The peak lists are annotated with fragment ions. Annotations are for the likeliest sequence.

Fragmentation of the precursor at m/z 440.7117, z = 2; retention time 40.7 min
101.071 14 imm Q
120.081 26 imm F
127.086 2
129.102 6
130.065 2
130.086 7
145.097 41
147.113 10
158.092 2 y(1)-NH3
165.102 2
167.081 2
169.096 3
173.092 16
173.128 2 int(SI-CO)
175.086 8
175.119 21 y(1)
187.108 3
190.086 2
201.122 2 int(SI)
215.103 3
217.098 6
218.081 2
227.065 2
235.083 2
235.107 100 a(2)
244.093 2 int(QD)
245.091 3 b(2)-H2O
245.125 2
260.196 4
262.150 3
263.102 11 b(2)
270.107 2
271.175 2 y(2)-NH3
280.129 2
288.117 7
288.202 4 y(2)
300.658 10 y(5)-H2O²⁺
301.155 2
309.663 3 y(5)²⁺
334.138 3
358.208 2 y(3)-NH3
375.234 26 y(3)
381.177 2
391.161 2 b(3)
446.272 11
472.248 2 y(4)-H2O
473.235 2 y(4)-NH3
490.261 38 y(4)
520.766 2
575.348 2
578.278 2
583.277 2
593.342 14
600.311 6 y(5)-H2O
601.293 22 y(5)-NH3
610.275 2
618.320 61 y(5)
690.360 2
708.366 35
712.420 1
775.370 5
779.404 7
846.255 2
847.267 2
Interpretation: DFQDSIR
Estimated confidence: 99%
Calculated mass: 879.4086 Da; Error: +0.2 ppm

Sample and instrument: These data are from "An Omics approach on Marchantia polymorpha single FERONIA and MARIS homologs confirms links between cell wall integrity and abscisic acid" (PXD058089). The sample originates from Marchantia polymorpha. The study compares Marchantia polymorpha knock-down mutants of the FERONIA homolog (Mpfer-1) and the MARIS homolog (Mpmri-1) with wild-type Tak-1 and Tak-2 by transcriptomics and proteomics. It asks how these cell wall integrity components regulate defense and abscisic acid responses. Sample details: run type: fraction series; material: thallus with rhizoids; pooled conditions: Tak-1, Tak-2, Mpfer-1, Mpmri-1; extract: strong cation exchange fractionation; fraction: SCX fraction 5. Digested with trypsin. Note that the data were acquired on Q Exactive Plus with HCD fragmentation.